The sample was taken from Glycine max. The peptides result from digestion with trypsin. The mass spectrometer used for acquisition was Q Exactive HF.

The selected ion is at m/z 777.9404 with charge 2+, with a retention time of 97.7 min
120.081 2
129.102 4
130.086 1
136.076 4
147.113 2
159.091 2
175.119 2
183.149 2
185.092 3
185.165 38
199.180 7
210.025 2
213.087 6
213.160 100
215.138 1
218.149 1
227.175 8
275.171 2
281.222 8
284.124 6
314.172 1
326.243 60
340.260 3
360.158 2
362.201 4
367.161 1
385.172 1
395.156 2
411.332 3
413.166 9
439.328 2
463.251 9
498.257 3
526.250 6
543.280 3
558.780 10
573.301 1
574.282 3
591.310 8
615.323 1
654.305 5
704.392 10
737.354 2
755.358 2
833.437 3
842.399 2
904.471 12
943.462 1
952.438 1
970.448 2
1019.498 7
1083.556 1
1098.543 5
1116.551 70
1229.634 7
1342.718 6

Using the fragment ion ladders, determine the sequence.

Precursor at m/z 777.9404 and 2+, hence neutral mass 1553.866 Da.

The y ladder begins at 19.018 (water plus a proton) and is read from the C-terminus:
y1 147.113: +128.095 = K
y2 218.149: +71.036 = A
y3 275.171: +57.022 = G
y4 362.201: +87.030 = S
y5 463.251: +101.050 = T
y6 591.310: +128.059 = Q
y7 704.392: +113.082 = L/I
y8 833.437: +129.045 = E
y9 904.471: +71.034 = A
y10 1019.498: +115.027 = D
y11 1116.551: +97.053 = P
y12 1229.634: +113.083 = L/I
y13 1342.718: +113.084 = L/I
From the final y ion to the whole peptide (MH+): 212.16 = a mass that would fit L/I + V

Take a proton (1.007) as the start and read the b series from the N-terminus:
b2 213.160: +212.153 = a mass that would fit L/I + V
b3 326.243: +113.083 = L/I
b4 439.328: +113.085 = L/I

These singly charged ions give only part of the sequence: [gap 212.153]LLPDAELQTSGAK. Each L may be isoleucine.

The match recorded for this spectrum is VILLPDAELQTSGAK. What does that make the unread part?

212.153 = VI (calculated 212.152)
Whole peptide: calculated 1553.866 Da, measured 1553.866.

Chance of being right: 0.99
Assignments: 129.10 y1-H2O; 130.09 y1-NH3; 147.11 y1; 185.09 int PD-CO; 185.17 a2; 199.18 int IL-CO; 213.09 int PD; 213.16 b2; 218.15 y2; 227.18 int IL; 275.17 y3; 284.12 int PDA; 314.17 int AEL; 326.24 b3; 340.26 int ILL; 362.20 y4; 411.33 a4; 413.17 int PDAE; 439.33 b4; 463.25 y5; 526.25 int PDAEL; 558.78 y11++; 573.30 y6-H2O; 574.28 y6-NH3; 591.31 y6; 615.32 y12++; 654.31 int PDAELQ; 704.39 y7; 833.44 y8; 904.47 y9; 1019.50 y10; 1098.54 y11-H2O; 1116.55 y11; 1229.63 y12; 1342.72 y13